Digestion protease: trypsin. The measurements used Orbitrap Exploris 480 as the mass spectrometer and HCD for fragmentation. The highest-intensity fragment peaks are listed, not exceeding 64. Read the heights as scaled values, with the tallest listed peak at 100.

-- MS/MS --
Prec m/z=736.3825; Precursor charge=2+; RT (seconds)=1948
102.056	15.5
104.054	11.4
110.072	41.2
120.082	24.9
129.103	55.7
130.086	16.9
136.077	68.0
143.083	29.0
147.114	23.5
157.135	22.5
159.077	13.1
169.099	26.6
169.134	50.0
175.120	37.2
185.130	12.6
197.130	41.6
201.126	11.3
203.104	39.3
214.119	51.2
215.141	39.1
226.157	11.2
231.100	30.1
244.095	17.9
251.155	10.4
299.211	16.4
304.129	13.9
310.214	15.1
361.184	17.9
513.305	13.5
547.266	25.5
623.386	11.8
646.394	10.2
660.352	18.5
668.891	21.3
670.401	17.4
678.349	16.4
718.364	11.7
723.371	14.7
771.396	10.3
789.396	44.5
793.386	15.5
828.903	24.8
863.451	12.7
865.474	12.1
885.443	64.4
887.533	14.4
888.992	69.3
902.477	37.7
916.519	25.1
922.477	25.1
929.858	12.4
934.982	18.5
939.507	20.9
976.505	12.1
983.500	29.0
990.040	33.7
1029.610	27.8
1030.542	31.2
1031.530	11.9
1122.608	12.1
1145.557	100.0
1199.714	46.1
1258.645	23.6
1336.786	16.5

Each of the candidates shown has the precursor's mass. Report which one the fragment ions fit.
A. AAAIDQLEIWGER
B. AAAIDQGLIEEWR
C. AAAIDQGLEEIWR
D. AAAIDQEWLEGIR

Answer A: AAAIDQLEIWGER. Matching b and y ions: 11 for A, 7 for B, 7 for C and 7 for D.

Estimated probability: 99%
Annotated peaks:
y1 +R 175.120
y3 +GE 361.184
y4 +W 547.266
y5 +I 660.352
y6 +E 789.396
y7 +L 902.477
y8 +Q 1030.542
y9 +D 1145.557
y10 +I 1258.645
b2 +AA 143.083
b3 +A 214.119
y6-18 771.396
y7-17 885.443
imm E 102.056
Probable co-eluting peptide: TETTPDDIHGILAAQGILTSR (3+, m/z 737.06): b2 231.100, y6 646.394, y10 1029.610, y12 1199.714, y13 1336.786